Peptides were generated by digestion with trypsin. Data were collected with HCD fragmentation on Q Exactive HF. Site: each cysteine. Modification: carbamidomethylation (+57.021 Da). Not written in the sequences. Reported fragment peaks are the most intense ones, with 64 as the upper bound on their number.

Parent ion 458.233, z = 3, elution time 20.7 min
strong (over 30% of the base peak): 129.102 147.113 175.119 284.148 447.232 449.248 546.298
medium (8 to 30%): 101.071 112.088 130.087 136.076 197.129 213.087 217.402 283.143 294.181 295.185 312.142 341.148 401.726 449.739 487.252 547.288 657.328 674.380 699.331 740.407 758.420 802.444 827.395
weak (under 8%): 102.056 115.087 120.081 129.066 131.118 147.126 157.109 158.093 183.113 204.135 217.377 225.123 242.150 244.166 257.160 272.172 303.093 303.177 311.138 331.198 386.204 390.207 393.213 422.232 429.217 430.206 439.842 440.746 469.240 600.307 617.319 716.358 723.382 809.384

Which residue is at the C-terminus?
Arginine (R).

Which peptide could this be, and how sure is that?
KQETPDQVGSQR
Match confidence: 99%

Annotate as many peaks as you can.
[(101.071, "immonium Q"), (102.056, "immonium E"), (112.088, "immonium R-NH3"), (157.109, "y1-H2O"), (158.093, "y1-NH3"), (175.119, "y1"), (257.160, "b2"), (303.177, "y2"), (341.148, "internal PDQ"), (386.204, "b3"), (390.207, "y3"), (429.217, "y4-H2O"), (430.206, "y4-NH3"), (447.232, "y4"), (469.240, "b4-H2O"), (487.252, "b4"), (546.298, "y5"), (657.328, "y6-NH3"), (699.331, "b6"), (809.384, "b7-H2O"), (827.395, "b7")]